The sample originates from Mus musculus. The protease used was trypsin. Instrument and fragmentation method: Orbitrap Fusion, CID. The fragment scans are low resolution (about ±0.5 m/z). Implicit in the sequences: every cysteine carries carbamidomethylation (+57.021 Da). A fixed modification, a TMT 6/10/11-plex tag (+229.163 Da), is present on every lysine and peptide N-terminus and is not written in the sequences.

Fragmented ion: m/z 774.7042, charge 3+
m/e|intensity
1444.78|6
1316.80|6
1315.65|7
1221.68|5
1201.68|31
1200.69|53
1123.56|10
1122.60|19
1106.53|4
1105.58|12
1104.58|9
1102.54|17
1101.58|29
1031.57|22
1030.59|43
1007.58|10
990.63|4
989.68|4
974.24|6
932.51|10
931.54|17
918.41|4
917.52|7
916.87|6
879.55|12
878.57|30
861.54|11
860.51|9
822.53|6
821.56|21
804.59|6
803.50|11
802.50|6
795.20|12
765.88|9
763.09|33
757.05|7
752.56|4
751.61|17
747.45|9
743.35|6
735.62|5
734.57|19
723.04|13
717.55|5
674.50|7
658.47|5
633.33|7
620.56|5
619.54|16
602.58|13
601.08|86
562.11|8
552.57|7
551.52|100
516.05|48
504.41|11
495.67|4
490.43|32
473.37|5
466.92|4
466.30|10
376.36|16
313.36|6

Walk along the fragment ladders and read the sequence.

Given a precursor m/z of 774.7042 and a charge of 3+, the neutral mass equals 2321.091 Da.

We read the y series from the C-terminus, starting from water plus a proton (19.018):
y1 376.36: +357.34 = K(+229.16)
y2 490.43: +114.07 = N
y3 619.54: +129.11 = E
y4 734.57: +115.03 = D
y5 821.56: +86.99 = S
y6 878.57: +57.01 = G
y7 1007.58: +129.01 = E
y8 1122.60: +115.02 = D
y9 1221.68: +99.08 = V
From the last y ion to the intact peptide (MH+): 1100.42 = a gap that this step does not resolve

For the b series, read from the N-terminus and start from a proton (1.007):
b? 674.50: +673.49 = a gap that fits K(+229.16) + S, after taking off the terminal +229.16 (order open)
b? 802.50: +128.00 = Q
b? 931.54: +129.04 = E
b? 1030.59: +99.05 = V
b? 1101.58: +70.99 = A
b? 1200.69: +99.11 = V
b? 1315.65: +114.96 = D
b? 1444.78: +129.13 = E

Reading, N- to C-terminus: [673.49]QEVAVDEGSDENK (unresolved stretches are given as masses).

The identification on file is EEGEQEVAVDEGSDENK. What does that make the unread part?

- [+229.1629]-EEGE: calculated 673.312, observed 673.49
Its calculated mass is 2321.091 Da, and the precursor gives 2321.091.

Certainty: 0.99
Ion assignments: 376.36 -> y(1); 466.30 -> b(6)++; 473.37 -> y(2)-NH3; 490.43 -> y(2); 504.41 -> y(7)++; 516.05 -> b(7)++; 551.52 -> b(8)++; 562.11 -> y(8)++; 601.08 -> b(9)++; 619.54 -> y(3); 620.56 -> y(3) 13C; 658.47 -> b(10)++; 674.50 -> b(4); 717.55 -> y(4)-NH3; 723.04 -> b(11)++; 734.57 -> y(4); 735.62 -> y(4) 13C; 751.61 -> b(12)++; 795.20 -> b(13)++; 802.50 -> b(5); 803.50 -> y(5)-H2O; 821.56 -> y(5); 822.53 -> y(5) 13C; 860.51 -> y(6)-H2O; 861.54 -> y(6)-NH3; 878.57 -> y(6); 879.55 -> y(6) 13C; 931.54 -> b(6); 932.51 -> b(6) 13C; 990.63 -> y(7)-NH3; 1007.58 -> y(7); 1030.59 -> b(7); 1031.57 -> b(7) 13C; 1101.58 -> b(8); 1102.54 -> b(8) 13C; 1104.58 -> y(8)-H2O; 1105.58 -> y(8)-NH3; 1106.53 -> y(8)-NH3 13C; 1122.60 -> y(8); 1123.56 -> y(8) 13C; 1200.69 -> b(9); 1201.68 -> b(9) 13C; 1221.68 -> y(9); 1315.65 -> b(10); 1316.80 -> b(10) 13C; 1444.78 -> b(11)